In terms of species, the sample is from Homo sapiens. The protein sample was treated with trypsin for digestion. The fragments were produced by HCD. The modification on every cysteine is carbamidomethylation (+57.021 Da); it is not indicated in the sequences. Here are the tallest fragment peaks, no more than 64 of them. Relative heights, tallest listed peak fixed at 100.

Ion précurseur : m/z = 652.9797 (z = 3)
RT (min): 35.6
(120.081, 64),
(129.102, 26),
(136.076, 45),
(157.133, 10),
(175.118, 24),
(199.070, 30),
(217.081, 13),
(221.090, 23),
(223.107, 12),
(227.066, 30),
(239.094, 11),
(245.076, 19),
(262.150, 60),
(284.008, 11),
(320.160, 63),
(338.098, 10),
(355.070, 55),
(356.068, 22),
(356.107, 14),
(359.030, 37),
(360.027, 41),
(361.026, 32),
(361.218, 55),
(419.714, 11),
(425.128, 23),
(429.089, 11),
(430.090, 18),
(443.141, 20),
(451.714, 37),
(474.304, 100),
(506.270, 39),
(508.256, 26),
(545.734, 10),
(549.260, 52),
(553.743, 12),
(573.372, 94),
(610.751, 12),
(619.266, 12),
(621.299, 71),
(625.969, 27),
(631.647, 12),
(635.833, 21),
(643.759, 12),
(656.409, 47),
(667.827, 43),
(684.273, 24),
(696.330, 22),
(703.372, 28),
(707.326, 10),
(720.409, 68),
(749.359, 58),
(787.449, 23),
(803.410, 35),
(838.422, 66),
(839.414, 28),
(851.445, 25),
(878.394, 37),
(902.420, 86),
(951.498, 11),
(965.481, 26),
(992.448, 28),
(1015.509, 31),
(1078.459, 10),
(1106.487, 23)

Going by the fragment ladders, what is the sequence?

Precursor m/z = 652.9797, charge = 3+, neutral mass = 1955.917 Da.

y series, read from the C-terminus, starting from water plus a proton (19.018):
y1 175.118: +156.100 = R
y2 262.150: +87.032 = S
y3 361.218: +99.068 = V
y4 474.304: +113.086 = L/I
y5 573.372: +99.068 = V
y6 720.409: +147.037 = M(+15.99)
y7 851.445: +131.036 = M
y8 965.481: +114.036 = N
Taking the last y ion from MH+ leaves 991.44 = a gap of unknown composition

b-ion series, N-terminus onward, starting at 1.007 (a proton):
b(n) 506.270: +505.263 = a gap of unknown composition
b(n) 621.299: +115.029 = D
b(n) 749.359: +128.060 = Q
b(n) 878.394: +129.035 = E
b(n) 992.448: +114.054 = N
b(n) 1106.487: +114.039 = N

From these steps alone: [gap 505.263]DQENNMM[+15.9949]VLVSR. Leu and Ile weigh the same, so both are written L.

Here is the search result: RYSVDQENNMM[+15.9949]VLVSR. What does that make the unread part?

505.263: RYSV, 505.265 by calculation
Whole peptide: calculated 1955.919 Da, measured 1955.917.

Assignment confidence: 99%
Fragment ions: 474.304 (y4), 573.372 (y5), 621.299 (b5), 720.409 (y6), 262.150 (y2), 749.359 (b6), 361.218 (y3), 656.409 (y6-CH4SO), 136.076 (immonium Y), 506.270 (b4), 878.394 (b7), 703.372 (y6-NH3), 992.448 (b8), 965.481 (y8), 851.445 (y7), 684.273 (b11-NH3^2+), 175.118 (y1), 787.449 (y7-CH4SO), 1106.487 (b9), 619.266 (b10^2+), 631.647 (prec-CH4SO^3+), 610.751 (b10-NH3^2+), 553.743 (b9^2+)